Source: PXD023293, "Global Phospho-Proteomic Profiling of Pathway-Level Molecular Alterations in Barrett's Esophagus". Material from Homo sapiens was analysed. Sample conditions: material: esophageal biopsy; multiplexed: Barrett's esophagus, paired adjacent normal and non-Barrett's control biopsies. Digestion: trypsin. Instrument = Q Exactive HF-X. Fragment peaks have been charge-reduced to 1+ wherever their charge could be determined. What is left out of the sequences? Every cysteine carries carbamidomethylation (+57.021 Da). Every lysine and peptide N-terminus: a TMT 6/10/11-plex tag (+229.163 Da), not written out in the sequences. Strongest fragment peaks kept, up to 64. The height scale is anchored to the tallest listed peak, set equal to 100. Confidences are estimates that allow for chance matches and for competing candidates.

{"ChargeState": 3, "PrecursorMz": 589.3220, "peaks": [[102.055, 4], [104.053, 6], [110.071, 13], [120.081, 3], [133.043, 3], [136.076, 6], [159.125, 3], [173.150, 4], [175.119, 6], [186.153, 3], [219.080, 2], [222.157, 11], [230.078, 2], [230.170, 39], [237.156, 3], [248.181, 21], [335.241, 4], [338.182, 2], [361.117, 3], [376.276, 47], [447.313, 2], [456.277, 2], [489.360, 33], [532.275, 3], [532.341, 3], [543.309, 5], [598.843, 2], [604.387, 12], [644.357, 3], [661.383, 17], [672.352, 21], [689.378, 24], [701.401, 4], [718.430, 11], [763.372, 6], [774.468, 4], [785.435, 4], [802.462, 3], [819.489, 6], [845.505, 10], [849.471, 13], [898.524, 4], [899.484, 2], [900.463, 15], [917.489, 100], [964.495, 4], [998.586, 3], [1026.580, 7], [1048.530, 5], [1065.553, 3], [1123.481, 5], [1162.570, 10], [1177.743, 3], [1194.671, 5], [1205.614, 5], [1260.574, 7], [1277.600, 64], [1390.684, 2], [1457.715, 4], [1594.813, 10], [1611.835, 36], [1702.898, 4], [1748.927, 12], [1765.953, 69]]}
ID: SRSEIDMNDIK
Confidence in the match: very high
Modified residues: only the fixed ones
Molecular formula: C68[13C]8H130N18[15N]2O25S
Monoisotopic mass: 1764.9446 Da
Share of listed intensity explained: 71%
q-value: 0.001
Protein: Annexin A1 (ANXA1, P04083)
Neutral mass: 1764.944 Da
Termini: one end was not made by the enzyme
Ion assignments:
102.06	imm E
104.05	imm M
230.08	ND internal
230.17	tag ion
237.16	b2^2+
361.12	DMN internal
376.28	y1
456.28	b2-NH3
489.36	y2
532.34	a3
543.31	b3-NH3
604.39	y3
661.38	a4
672.35	b4-NH3
689.38	b4
701.40	y4-NH3
718.43	y4
774.47	a5
785.44	b5-NH3
802.46	b5
849.47	y5
899.48	b6-H2O
900.46	b6-NH3
917.49	b6
964.50	y6
1048.53	b7
1162.57	b8
1260.57	b9-NH3
1277.60	b9
1390.68	b10
1765.95	precursor